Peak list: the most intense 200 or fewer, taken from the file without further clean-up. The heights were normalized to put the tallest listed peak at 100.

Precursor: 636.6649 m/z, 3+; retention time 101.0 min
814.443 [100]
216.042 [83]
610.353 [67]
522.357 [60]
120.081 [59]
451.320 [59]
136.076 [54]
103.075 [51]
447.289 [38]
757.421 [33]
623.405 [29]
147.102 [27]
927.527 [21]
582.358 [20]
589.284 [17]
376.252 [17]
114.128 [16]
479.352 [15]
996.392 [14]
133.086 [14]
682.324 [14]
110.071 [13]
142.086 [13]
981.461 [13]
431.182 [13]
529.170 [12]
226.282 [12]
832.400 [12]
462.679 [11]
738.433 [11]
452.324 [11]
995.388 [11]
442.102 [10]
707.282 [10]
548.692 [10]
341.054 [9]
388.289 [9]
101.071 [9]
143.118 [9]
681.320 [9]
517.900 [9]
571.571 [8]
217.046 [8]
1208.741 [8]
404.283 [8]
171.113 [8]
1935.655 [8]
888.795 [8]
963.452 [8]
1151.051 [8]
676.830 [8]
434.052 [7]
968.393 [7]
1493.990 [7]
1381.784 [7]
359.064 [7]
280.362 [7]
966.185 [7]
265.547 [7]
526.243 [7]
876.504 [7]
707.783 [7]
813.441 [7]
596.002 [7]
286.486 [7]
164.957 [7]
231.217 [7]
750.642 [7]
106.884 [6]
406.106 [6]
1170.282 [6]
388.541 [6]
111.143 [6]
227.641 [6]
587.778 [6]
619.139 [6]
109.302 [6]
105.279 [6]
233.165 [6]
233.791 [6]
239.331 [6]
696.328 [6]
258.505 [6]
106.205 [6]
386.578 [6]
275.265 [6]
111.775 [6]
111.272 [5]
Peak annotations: 451.320 (y1 +K[TMTpro]) | 522.357 (y2 +A) | 623.405 (y3 +T) | 738.433 (y4 +D) | 981.461 (y5 +Y[Phospho]) | 376.252 (b1 +[TMTpro]-A) | 447.289 (b2 +A) | 610.353 (b3 +Y) | 757.421 (b4 +F) | 814.443 (b5 +G) | 927.527 (b6 +I) | 963.452 (y5-H2O) | 582.358 (a3) | 143.118 (int GI-CO) | 171.113 (int GI) | 359.064 (int Y[Phospho]D) | 529.170 (int GIY[Phospho]D) | 120.081 (imm(F)) | 136.076 (imm(Y)) | 216.042 (imm(Y(ph))) | 217.046 (imm(Y(ph)) M+1) | 452.324 (y1 M+1)
Peptide matches: {"[TMTpro]-AAYFGIY[Phospho]DTAK[TMTpro]": 0.99}
PTMs: a TMTpro tag on the N-terminus, phosphorylation on Y7 and a TMTpro tag on K11 | Organism: Homo sapiens | Observed mass: 1906.973 Da

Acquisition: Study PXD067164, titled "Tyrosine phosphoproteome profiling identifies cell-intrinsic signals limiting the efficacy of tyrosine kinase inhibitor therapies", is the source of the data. The sample was obtained from Homo sapiens. Proteolytic enzyme: trypsin. Note that the data were acquired on Orbitrap Exploris 480 with HCD fragmentation.